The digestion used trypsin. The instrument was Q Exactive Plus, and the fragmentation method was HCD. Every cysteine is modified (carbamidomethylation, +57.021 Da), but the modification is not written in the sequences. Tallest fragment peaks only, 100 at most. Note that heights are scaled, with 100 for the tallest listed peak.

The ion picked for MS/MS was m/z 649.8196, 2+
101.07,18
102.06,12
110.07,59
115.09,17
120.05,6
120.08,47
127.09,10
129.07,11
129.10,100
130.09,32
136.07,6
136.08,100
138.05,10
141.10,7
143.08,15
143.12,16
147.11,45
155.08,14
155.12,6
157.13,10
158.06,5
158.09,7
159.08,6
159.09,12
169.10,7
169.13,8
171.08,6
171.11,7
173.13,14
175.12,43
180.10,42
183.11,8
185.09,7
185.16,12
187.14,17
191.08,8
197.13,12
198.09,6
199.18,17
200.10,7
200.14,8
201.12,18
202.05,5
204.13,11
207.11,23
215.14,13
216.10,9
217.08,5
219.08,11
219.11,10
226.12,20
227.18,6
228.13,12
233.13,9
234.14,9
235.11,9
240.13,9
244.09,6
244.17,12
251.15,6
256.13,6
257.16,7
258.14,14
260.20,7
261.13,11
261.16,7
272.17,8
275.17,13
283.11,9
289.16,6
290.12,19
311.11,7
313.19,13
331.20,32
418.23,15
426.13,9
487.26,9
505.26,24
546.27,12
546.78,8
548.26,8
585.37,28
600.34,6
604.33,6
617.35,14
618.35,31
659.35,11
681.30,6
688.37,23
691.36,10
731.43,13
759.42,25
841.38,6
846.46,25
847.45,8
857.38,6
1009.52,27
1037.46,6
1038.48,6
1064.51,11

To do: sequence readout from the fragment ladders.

Precursor m/z 649.8196 at 2+ works out to 1297.625 Da neutral mass.

y series, C-terminal end first, starting from the mass of water plus a proton (19.018):
y1 147.11: +128.09 = K
y2 234.14: +87.03 = S
y3 331.20: +97.06 = P
y4 418.23: +87.03 = S
y5 505.26: +87.03 = S
y6 618.35: +113.09 = L/I
y7 731.43: +113.08 = L/I
y8 846.46: +115.03 = D
y9 1009.52: +163.06 = Y
Last y ion to MH+: 289.11 = a gap that this step does not resolve

In the b series, reading runs from the N-terminus and begins at a proton (1.007):
b2 143.08: +142.07 = possibly A + A
b3 290.12: +147.04 = M(+15.99)
b 681.30: +391.18 = a gap that this step does not resolve

So far the sequence reads [gap 142.07]M[Oxidation]YDLLSSPSK, with masses in place of the unread parts. Mass does not tell L from I, so L stands for either.

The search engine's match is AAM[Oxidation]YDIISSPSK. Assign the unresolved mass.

142.07 = AA (calculated 142.074)
Its calculated mass is 1297.622 Da, and the precursor gives 1297.625.

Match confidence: 99%
Fragment matches:
y1 147.11
y2 234.14
y3 331.20
y4 418.23
y5 505.26
y6 618.35
y7 731.43
y8 846.46
y9 1009.52
b2 143.08
b3 290.12
b6 681.30
y1-18 129.10
y1-17 130.09
y3-18 313.19
y5-18 487.26
y6-18 600.34
b3-64 226.12
a2 115.09
internal M[Oxidation]YD 426.13
imm(Y) 136.08